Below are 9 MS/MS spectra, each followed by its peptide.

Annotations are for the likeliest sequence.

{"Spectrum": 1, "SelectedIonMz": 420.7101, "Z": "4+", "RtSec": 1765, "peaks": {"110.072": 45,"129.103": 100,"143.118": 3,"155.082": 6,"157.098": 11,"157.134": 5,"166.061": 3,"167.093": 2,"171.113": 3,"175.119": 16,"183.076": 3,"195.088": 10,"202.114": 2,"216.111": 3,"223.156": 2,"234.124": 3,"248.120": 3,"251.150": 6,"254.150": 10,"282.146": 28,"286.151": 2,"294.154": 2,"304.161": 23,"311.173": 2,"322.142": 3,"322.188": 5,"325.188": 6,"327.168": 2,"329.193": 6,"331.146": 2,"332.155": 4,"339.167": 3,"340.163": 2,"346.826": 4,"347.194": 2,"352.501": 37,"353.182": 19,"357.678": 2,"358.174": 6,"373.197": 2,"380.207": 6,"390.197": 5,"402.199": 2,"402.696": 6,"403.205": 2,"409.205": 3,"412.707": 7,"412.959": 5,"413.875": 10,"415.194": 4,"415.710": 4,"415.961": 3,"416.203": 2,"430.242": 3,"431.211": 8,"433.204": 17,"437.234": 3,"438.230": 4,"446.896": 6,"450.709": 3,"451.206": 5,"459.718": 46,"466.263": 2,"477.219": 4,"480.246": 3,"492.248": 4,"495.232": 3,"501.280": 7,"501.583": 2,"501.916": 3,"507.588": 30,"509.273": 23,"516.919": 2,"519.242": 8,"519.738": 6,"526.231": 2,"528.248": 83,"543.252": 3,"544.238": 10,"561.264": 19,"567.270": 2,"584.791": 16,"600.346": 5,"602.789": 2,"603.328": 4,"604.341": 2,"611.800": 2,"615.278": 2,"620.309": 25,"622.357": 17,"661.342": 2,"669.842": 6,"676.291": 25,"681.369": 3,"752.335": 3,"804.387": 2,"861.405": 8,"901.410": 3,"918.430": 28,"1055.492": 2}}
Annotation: 175.119 is y1, 304.161 is y2, 433.204 is y3, 561.264 is y4, 676.291 is y5, 804.387 is y6, 402.696 is y6++, 861.405 is y7, 431.211 is y7++, 918.430 is y8, 459.718 is y8++, 1055.492 is y9, 528.248 is y9++, 352.501 is y9+++, 584.791 is y10++, 390.197 is y10+++, 620.309 is y11++, 413.875 is y11+++, 669.842 is y12++, 446.896 is y12+++, 353.182 is y13++++, 286.151 is y2-H2O, 415.194 is y3-H2O, 543.252 is y4-H2O, 544.238 is y4-NH3, 901.410 is y8-NH3, 450.709 is y8-H2O++, 451.206 is y8-NH3++, 519.242 is y9-H2O++, 519.738 is y9-NH3++, 611.800 is y11-NH3++, 143.118 is internal AV-CO, 167.093 is internal HG-CO, 171.113 is internal AV, 195.088 is internal HG, 223.156 is internal IH-CO, 251.150 is internal IH, 322.188 is internal AIH, 358.174 is internal GGKD, 380.207 is internal HGGK, 110.072 is H immonium
Hits:
#1 (ac)-VEAVAIHGGKDQEER 90%

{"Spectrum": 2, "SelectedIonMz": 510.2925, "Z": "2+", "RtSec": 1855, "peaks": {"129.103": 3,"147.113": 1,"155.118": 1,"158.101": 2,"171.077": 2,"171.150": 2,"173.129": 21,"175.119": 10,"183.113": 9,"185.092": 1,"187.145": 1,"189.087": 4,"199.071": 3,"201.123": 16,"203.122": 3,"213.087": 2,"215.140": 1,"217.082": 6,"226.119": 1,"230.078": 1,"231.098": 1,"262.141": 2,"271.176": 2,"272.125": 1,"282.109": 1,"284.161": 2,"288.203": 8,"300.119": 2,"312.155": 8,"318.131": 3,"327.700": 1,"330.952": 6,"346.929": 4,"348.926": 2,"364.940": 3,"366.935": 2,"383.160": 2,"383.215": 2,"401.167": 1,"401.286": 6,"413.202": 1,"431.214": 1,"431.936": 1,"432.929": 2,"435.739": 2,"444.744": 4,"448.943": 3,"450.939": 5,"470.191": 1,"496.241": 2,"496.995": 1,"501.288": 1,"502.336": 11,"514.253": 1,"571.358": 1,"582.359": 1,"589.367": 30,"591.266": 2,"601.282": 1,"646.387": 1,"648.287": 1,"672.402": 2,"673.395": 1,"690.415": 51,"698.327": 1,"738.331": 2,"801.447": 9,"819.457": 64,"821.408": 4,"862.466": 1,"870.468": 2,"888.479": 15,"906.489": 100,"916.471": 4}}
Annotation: 175.119 is y1, 288.203 is y2, 401.286 is y3, 502.336 is y4, 589.367 is y5, 690.415 is y6, 819.457 is y7, 906.489 is y8, 201.123 is b2, 431.214 is b4, 271.176 is y2-NH3, 571.358 is y5-H2O, 672.402 is y6-H2O, 673.395 is y6-NH3, 801.447 is y7-H2O, 888.479 is y8-H2O, 444.744 is y8-H2O++, 183.113 is b2-H2O, 312.155 is b3-H2O, 413.202 is b4-H2O, 601.282 is b6-H2O, 173.129 is a2, 501.288 is precursor-H2O++, 171.077 is internal TS-H2O, 187.145 is internal TI-CO, 189.087 is internal TS, 199.071 is internal SE-H2O, 213.087 is internal ET-H2O, 215.140 is internal TI, 217.082 is internal SE, 231.098 is internal ET, 300.119 is internal SET-H2O, 318.131 is internal SET
Hits:
#1 ISETSTIIR 99%

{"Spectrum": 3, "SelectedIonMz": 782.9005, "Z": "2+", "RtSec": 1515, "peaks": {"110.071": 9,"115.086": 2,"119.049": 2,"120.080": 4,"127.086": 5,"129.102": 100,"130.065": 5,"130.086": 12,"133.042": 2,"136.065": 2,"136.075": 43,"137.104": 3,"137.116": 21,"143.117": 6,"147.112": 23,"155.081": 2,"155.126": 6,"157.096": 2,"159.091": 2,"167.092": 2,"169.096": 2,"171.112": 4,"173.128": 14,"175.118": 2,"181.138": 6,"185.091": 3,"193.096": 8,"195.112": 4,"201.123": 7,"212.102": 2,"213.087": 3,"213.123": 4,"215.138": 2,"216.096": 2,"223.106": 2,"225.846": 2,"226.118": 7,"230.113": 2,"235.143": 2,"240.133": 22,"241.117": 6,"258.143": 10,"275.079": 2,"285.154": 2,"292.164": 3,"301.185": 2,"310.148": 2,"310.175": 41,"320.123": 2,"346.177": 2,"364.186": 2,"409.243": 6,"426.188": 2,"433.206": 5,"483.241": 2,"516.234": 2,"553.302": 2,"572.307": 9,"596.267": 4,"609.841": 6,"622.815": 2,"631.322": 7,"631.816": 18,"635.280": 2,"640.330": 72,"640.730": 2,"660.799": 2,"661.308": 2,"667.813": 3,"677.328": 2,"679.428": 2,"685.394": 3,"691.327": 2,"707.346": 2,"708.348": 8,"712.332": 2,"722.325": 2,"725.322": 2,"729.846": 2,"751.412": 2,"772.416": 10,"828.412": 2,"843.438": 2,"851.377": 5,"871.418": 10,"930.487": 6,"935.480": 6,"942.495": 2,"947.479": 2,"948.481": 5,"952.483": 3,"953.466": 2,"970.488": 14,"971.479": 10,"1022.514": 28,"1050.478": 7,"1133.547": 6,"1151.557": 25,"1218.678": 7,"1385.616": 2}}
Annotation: 147.112 is y1, 310.175 is y2, 409.243 is y3, 572.307 is y4, 685.394 is y5, 772.416 is y6, 935.480 is y7, 1022.514 is y8, 1151.557 is y9, 640.330 is y10++, 129.102 is y1-H2O, 130.086 is y1-NH3, 292.164 is y2-H2O, 1133.547 is y9-H2O, 631.322 is y10-H2O++, 631.816 is y10-NH3++, 173.128 is internal SI-CO, 201.123 is internal SI, 240.133 is internal KE-H2O, 258.143 is internal KE, 346.177 is internal YSI-H2O, 364.186 is internal YSI, 136.075 is Y immonium
Hits:
#1 (ac)-SRKESYSIYVYK 90%

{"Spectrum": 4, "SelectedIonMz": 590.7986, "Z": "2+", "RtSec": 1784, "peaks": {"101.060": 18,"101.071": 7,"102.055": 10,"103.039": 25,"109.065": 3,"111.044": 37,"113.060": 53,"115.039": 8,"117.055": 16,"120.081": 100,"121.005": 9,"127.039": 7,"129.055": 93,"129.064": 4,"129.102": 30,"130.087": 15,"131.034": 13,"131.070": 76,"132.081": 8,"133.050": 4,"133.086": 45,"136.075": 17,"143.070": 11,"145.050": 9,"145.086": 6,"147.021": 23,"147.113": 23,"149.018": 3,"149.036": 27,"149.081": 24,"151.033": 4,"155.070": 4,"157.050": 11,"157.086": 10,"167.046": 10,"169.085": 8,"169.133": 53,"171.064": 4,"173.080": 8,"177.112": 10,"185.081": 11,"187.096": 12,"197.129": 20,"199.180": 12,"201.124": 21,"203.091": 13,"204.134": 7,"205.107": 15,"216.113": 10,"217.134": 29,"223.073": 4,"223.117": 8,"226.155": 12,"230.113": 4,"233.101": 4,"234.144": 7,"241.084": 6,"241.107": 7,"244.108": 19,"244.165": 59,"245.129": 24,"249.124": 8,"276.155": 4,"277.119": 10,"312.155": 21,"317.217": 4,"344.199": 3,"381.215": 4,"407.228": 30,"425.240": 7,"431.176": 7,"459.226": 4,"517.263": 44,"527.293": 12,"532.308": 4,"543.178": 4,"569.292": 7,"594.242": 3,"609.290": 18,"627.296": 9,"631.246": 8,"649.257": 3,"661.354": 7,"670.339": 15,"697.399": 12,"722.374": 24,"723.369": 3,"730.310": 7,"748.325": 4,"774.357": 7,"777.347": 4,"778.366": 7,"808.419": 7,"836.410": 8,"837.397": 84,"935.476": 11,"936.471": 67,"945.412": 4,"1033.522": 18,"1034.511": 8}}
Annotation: 147.113 is y1, 244.165 is y2, 407.228 is y3, 609.290 is y5, 722.374 is y6, 837.397 is y7, 936.471 is y8, 1033.522 is y9, 517.263 is y9++, 245.129 is b2, 344.199 is b3, 459.226 is b4, 774.357 is b7, 129.102 is y1-H2O, 130.087 is y1-NH3, 226.155 is y2-H2O, 217.134 is a2, 312.155 is internal PVD, 425.240 is internal PVDL, 431.176 is internal DLSD, 627.296 is internal PVDLSD, 120.081 is F immonium, 136.075 is Y immonium
Hits:
#1 FPVDLSDYPK 99%

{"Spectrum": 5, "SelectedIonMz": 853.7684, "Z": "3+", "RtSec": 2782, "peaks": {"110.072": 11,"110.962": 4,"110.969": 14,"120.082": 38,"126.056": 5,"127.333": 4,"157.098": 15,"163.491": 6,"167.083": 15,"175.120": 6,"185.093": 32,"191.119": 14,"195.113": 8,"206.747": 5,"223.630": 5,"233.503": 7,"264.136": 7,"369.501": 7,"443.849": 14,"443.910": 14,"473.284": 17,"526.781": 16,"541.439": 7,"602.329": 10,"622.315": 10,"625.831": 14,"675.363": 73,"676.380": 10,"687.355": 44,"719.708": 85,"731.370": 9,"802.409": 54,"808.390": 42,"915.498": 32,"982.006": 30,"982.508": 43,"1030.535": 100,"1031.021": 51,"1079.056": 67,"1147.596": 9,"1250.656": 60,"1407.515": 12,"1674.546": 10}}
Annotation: 175.120 is y1, 473.284 is y4, 602.329 is y5, 731.370 is y6, 802.409 is y7, 915.498 is y8, 526.781 is y9++, 1250.656 is y11, 625.831 is y11++, 675.363 is y12++, 982.006 is y18++, 1030.535 is y19++, 1079.056 is y20++, 191.119 is a2, 157.098 is internal PS-CO, 167.083 is internal PS-H2O, 185.093 is internal PS, 195.113 is internal PP, 110.072 is H immonium, 120.082 is F immonium, 982.508 is y18++ isotope
Hits:
#1 AFPSPPPSSNLDVPTHLAEELNAR 99%

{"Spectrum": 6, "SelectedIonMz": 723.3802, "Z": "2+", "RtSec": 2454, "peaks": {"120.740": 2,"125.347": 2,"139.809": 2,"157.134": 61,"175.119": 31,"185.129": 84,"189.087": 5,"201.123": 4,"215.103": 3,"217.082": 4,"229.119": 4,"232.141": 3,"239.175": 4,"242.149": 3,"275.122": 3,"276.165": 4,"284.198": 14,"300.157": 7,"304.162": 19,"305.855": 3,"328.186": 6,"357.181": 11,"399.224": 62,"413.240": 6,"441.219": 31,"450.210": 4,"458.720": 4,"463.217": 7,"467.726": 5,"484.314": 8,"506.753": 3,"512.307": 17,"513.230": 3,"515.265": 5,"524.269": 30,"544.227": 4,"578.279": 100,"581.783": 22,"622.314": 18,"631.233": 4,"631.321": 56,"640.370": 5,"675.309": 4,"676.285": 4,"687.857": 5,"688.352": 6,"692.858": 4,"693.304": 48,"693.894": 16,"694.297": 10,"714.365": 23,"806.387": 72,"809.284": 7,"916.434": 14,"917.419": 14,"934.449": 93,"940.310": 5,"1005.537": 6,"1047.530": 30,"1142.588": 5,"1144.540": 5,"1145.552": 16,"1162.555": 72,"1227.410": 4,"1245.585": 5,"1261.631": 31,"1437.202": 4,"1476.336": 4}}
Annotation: 175.119 is y1, 304.162 is y2, 441.219 is y3, 578.279 is y4, 693.304 is y5, 806.387 is y6, 934.449 is y7, 467.726 is y7++, 1047.530 is y8, 524.269 is y8++, 1162.555 is y9, 581.783 is y9++, 1261.631 is y10, 631.321 is y10++, 687.857 is y11++, 185.129 is b2, 284.198 is b3, 399.224 is b4, 512.307 is b5, 640.370 is b6, 1005.537 is b9, 1142.588 is b10, 676.285 is y5-NH3, 916.434 is y7-H2O, 917.419 is y7-NH3, 458.720 is y7-H2O++, 515.265 is y8-H2O++, 1144.540 is y9-H2O, 622.314 is y10-H2O++, 157.134 is a2, 484.314 is a5, 714.365 is precursor-H2O++, 201.123 is internal DI-CO, 215.103 is internal VD, 229.119 is internal DI, 242.149 is internal IQ, 328.186 is internal LVD
Hits:
#1 ALVDIQLDHHER 99%

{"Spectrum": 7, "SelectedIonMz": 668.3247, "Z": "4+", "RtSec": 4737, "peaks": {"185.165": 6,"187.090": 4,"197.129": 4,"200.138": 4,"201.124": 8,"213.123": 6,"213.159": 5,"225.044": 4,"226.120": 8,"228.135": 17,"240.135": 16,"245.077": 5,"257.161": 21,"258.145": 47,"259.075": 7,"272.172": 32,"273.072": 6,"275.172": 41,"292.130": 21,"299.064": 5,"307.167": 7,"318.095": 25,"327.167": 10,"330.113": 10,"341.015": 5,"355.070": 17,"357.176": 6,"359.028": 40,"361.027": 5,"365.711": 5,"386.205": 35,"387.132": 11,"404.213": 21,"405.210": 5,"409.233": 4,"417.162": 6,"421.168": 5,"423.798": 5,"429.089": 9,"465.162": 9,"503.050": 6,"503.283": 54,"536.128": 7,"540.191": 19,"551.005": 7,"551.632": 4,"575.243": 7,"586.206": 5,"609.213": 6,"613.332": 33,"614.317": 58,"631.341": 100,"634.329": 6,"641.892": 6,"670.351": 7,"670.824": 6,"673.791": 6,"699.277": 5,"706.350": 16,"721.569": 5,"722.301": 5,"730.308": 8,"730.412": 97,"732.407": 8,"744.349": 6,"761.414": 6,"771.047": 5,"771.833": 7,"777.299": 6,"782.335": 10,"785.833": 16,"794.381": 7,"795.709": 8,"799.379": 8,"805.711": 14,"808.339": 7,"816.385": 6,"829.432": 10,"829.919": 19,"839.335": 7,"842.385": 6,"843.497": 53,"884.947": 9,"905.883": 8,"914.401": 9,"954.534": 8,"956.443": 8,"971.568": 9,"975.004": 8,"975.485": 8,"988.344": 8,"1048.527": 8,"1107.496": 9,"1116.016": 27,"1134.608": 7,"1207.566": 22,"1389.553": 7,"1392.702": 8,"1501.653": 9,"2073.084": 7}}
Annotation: 275.172 is y2, 404.213 is y3, 503.283 is y4, 631.341 is y5, 730.412 is y6, 365.711 is y6++, 843.497 is y7, 971.568 is y8, 1134.608 is y9, 1392.702 is y11, 829.432 is y13++, 975.004 is y15++, 1048.527 is y16++, 575.243 is b4, 722.301 is b5, 914.401 is b13++, 799.379 is b18+++, 257.161 is y2-H2O, 258.145 is y2-NH3, 386.205 is y3-H2O, 613.332 is y5-H2O, 614.317 is y5-NH3, 307.167 is y5-H2O++, 954.534 is y8-NH3, 884.947 is y14-NH3++, 905.883 is b13-NH3++, 185.165 is internal LV-CO, 200.138 is internal VQ-CO, 213.159 is internal LV, 228.135 is internal VQ, 292.130 is internal YQ, 357.176 is internal QVE
Hits:
#1 (ac)-VC(cam)IC(cam)FYQHKEEYQLVQVEQK 99%

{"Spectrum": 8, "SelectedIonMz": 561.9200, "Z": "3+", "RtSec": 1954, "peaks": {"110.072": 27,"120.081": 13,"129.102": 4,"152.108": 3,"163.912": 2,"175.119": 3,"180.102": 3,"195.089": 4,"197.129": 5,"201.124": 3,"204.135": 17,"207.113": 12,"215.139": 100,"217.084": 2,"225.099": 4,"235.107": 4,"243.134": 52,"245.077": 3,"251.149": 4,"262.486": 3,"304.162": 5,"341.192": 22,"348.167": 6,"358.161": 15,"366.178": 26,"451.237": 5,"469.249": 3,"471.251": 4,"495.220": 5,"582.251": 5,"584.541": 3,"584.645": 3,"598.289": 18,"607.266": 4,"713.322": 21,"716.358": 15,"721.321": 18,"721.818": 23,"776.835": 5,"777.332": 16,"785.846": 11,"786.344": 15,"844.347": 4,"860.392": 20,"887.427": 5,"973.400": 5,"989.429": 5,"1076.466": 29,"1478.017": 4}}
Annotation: 204.135 is y2, 341.192 is y3, 469.249 is y4, 598.289 is y5, 713.322 is y6, 860.392 is y7, 989.429 is y8, 495.220 is y8++, 1076.466 is y9, 607.266 is y10++, 721.321 is y12++, 785.846 is y13++, 243.134 is b2, 358.161 is b3, 471.251 is b4, 348.167 is b6++, 129.102 is y1-H2O, 776.835 is y13-H2O++, 777.332 is y13-NH3++, 215.139 is a2, 195.089 is internal HG, 217.084 is internal SE, 225.099 is internal HS, 245.077 is internal ED, 251.149 is internal LH, 366.178 is internal DLH, 110.072 is H immonium, 120.081 is F immonium, 721.818 is y12++ isotope, 786.344 is y13++ isotope
Hits:
#1 LEDLHSEFDEQHGK 90%

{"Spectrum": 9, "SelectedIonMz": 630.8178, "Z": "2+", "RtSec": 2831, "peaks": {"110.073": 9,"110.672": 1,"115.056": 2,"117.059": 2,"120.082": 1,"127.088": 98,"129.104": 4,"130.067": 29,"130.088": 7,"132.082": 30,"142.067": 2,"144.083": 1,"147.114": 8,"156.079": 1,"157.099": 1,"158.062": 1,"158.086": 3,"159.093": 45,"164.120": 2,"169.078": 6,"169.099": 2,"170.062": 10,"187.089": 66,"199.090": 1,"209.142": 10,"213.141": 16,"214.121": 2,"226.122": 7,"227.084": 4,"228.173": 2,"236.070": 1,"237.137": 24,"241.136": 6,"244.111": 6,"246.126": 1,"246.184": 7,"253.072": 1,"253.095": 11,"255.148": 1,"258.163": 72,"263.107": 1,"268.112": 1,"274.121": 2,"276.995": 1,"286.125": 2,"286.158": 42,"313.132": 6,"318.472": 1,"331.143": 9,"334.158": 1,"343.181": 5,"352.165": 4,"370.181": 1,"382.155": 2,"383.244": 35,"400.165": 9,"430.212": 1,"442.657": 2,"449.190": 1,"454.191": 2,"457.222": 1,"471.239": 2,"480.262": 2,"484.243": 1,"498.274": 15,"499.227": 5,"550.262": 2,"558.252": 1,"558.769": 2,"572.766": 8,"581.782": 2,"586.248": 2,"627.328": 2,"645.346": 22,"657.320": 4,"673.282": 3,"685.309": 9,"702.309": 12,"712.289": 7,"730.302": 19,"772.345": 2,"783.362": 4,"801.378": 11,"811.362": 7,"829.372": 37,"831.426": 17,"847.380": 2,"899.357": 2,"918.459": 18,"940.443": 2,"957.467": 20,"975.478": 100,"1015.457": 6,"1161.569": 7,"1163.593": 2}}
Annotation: 147.114 is y1, 246.184 is y2, 383.244 is y3, 498.274 is y4, 645.346 is y5, 831.426 is y6, 918.459 is y7, 975.478 is y8, 1161.569 is y9, 286.158 is b2, 343.181 is b3, 430.212 is b4, 1015.457 is b8, 129.104 is y1-H2O, 130.088 is y1-NH3, 228.173 is y2-H2O, 480.262 is y4-H2O, 627.328 is y5-H2O, 957.467 is y8-H2O, 572.766 is y9-NH3++, 499.227 is b8-H2O++, 258.163 is a2, 209.142 is internal HV-CO, 237.137 is internal HV, 244.111 is internal WG, 246.126 is internal SW-CO, 253.095 is internal DH, 263.107 is internal FD, 274.121 is internal SW, 313.132 is internal WGS-H2O, 331.143 is internal WGS, 334.158 is internal WF, 352.165 is internal DHV, 400.165 is internal FDH, 449.190 is internal WFD, 586.248 is internal WFDH, 110.073 is H immonium, 120.082 is F immonium, 159.093 is W immonium
Hits:
#1 VWGSWFDHVK 99%

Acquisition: Taxon: Homo sapiens. The spectra were recorded with HCD fragmentation.